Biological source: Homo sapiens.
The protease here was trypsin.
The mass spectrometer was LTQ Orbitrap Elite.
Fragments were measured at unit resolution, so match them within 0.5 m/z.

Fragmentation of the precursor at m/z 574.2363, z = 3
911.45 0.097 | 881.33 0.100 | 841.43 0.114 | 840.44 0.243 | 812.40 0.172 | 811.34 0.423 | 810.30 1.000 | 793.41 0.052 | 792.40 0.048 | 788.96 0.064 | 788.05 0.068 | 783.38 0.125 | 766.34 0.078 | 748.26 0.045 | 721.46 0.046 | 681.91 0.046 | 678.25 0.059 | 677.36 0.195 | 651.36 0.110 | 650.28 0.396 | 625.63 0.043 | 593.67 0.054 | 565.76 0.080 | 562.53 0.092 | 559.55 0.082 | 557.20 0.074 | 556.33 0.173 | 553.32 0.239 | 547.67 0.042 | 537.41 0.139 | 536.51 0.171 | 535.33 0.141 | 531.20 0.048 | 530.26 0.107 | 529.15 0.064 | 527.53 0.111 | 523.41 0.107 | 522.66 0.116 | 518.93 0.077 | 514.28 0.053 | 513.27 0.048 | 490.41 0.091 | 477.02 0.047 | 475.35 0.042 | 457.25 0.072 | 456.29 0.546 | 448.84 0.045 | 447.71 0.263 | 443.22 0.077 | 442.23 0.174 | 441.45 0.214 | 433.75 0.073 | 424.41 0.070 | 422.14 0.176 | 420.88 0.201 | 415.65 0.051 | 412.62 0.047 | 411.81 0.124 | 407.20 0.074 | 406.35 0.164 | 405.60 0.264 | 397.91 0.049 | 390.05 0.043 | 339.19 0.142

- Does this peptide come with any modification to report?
  Yes. To report: oxidation on M6, carbamidomethylation on C9 and carbamidomethylation on C12.

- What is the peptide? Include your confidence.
  KTENGM(ox)YAC(cam)DLC(cam)DK
Conf.: 0.99

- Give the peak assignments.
  422.14 y3, 535.33 y4, 650.28 y5, 810.30 y6, 881.33 y7, 441.45 y7++, 522.66 y8++, 681.91 y11++, 530.26 b5, 677.36 b6, 339.19 b6++, 840.44 b7, 420.88 b7++, 911.45 b8, 456.29 b8++, 536.51 b9++, 792.40 y6-H2O, 513.27 b5-NH3, 411.81 b7-H2O++, 531.20 b5 M+1, 651.36 y5 M+1, 678.25 b6 M+1, 811.34 y6 M+1, 841.43 b7 M+1